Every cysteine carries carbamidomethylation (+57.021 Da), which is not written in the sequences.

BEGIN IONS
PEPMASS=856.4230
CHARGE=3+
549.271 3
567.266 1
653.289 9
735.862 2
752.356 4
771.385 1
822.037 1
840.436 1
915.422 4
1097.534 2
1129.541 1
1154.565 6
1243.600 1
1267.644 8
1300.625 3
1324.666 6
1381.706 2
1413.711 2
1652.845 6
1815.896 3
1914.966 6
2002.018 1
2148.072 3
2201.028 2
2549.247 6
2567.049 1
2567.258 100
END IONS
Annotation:
ion	m/z
y5	653.289
y6	752.356
y7	915.422
y8	1129.541
y10	1243.600
y11	1300.625
y12	1413.711
y13^2	735.862
y14^2	771.385
y23	2201.028
b10	840.436
b13	1097.534
b13^2	549.271
b14	1154.565
b15	1267.644
b16	1324.666
b17	1381.706
b19	1652.845
b20	1815.896
b21	1914.966
b22	2002.018
precursor	2567.258
Proposed sequence: RPITGGSGGGEGAGLGGGK[hydroxyisobutyryl]YVSFEDR
Posterior probability: 0.90
Molecular formula: C109H171N33O39; Precursor mass error: +2.3 ppm; Backbone bonds with an ion: 13 of 25; Protein: Four and a half LIM domains protein 3 (Fhl3, Q9R059); Taxon: Mus musculus

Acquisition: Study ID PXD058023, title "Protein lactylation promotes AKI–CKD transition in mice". Taxonomy: Mus musculus. Sample details: material: kidney. Proteins were cut into peptides with trypsin. Run on timsTOF Pro. Fragment peaks have been charge-reduced to 1+ wherever their charge could be determined.